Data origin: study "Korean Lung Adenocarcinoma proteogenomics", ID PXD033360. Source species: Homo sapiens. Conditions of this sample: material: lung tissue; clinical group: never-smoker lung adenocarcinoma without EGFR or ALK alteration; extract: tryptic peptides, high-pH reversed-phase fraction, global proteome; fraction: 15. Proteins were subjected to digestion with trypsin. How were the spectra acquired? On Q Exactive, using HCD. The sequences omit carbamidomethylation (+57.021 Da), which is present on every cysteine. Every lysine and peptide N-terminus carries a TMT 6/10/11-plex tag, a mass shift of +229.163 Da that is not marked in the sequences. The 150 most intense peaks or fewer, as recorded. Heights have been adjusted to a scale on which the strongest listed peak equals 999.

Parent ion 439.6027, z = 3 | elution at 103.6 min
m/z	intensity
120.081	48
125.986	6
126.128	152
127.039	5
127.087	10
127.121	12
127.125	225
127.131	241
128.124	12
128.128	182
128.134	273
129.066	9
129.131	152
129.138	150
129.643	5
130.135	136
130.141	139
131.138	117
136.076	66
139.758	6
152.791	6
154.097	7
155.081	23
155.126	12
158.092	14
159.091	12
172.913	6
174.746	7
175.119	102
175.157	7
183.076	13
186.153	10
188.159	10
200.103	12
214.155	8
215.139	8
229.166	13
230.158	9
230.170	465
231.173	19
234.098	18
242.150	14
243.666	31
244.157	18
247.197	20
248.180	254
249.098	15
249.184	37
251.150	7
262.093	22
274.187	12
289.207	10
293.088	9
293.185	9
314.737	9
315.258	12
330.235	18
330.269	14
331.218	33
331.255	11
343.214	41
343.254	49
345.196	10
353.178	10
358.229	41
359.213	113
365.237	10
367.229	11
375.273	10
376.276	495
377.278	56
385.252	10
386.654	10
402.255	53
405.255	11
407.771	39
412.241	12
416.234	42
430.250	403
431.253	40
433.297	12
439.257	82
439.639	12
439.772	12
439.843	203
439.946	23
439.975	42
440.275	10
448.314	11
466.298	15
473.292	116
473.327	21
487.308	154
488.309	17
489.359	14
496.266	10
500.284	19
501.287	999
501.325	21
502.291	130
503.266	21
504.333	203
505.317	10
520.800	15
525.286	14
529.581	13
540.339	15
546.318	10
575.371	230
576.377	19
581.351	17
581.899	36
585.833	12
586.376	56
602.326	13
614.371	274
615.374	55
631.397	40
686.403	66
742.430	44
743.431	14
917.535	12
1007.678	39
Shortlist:
1. EAALQAQK (prob. 0.99)
Elemental formula: C52[13C]8H103N13[15N]2O17 | Precursor error: -0.2 ppm | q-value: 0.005
Ion assignments: 126.128 reporter ion, 127.121 reporter ion, 127.125 reporter ion, 127.131 reporter ion, 128.124 reporter ion, 128.128 reporter ion, 128.134 reporter ion, 129.131 reporter ion, 129.138 reporter ion, 130.135 reporter ion, 130.141 reporter ion, 131.138 reporter ion, 200.103 int QA, 214.155 int LQ-CO, 230.170 intact tag, 231.173 intact tag+i, 242.150 int LQ, 244.157 y2-NH3²⁺, 331.218 a1, 359.213 b1, 376.276 y1, 377.278 y1+i, 402.255 a2, 412.241 b2-H2O, 430.250 b2, 431.253 b2+i, 473.292 a3, 487.308 y2-NH3, 488.309 y2-NH3+i, 501.287 b3, 502.291 b3+i, 504.333 y2, 575.371 y3, 576.377 y3+i, 586.376 a4, 614.371 b4, 615.374 b4+i, 686.403 y4-NH3, 742.430 b5, 743.431 b5+i